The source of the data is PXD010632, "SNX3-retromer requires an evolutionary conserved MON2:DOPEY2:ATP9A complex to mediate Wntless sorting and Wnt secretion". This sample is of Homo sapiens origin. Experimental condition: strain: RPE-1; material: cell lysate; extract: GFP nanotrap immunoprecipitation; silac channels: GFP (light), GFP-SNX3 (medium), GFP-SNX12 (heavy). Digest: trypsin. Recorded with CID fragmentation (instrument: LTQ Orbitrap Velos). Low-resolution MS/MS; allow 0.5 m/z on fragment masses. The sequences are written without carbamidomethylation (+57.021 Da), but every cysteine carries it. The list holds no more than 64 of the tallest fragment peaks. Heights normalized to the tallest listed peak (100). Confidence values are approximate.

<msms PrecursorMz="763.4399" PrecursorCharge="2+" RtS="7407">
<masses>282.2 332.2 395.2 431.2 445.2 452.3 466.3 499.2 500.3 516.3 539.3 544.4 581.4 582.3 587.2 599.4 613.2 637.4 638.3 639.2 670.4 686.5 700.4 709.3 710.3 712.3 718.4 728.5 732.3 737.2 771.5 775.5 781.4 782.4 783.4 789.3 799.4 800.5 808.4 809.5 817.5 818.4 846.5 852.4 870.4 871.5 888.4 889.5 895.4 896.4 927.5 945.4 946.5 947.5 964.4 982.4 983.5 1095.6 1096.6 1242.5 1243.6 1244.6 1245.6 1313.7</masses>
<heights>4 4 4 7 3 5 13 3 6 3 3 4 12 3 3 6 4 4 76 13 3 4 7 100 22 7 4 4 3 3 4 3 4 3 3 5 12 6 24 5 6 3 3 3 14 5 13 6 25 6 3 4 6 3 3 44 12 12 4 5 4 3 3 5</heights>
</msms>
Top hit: VLAFLSSVAGDALTR(+6)
How sure: 0.99
Modifications: a heavy SILAC label on R15
Chemical formula: C62[13C]6H114N18O21
Monoisotopic mass: 1524.8607 Da
Intensity explained: 83%
Backbone bonds with an ion: 12 of 14
Protein: Stalled ribosome sensor GCN1 (GCN1, Q92616)
Protein positions: 2093-2107
Protein's organism: Homo sapiens
Precursor neutral mass: 1524.865 Da
Order taken from the database: V1-L2, T14-R15
Matched peaks: y2 at 282.2, y3 at 395.2, b4 at 431.2, y4 at 466.3, a5 at 516.3, b5 at 544.4, y5 at 581.4, y5 M+1 at 582.3, y6 at 638.3, y6 M+1 at 639.2, b7-H2O at 700.4, y7 at 709.3, y7 M+1 at 710.3, b7 at 718.4, b8-H2O at 799.4, b8-H2O M+1 at 800.5, y8 at 808.4, y8 M+1 at 809.5, b8 at 817.5, b8 M+1 at 818.4, b9-H2O at 870.4, b9-H2O M+1 at 871.5, b9 at 888.4, b9 M+1 at 889.5, y9 at 895.4, y9 M+1 at 896.4, b10-H2O at 927.5, b10 at 945.4, y10-H2O at 964.4, y10 at 982.4, y10 M+1 at 983.5, y11 at 1095.6, y11 M+1 at 1096.6, y12 at 1242.5, y12 M+1 at 1243.6, b13 at 1244.6, b13 M+1 at 1245.6, y13 at 1313.7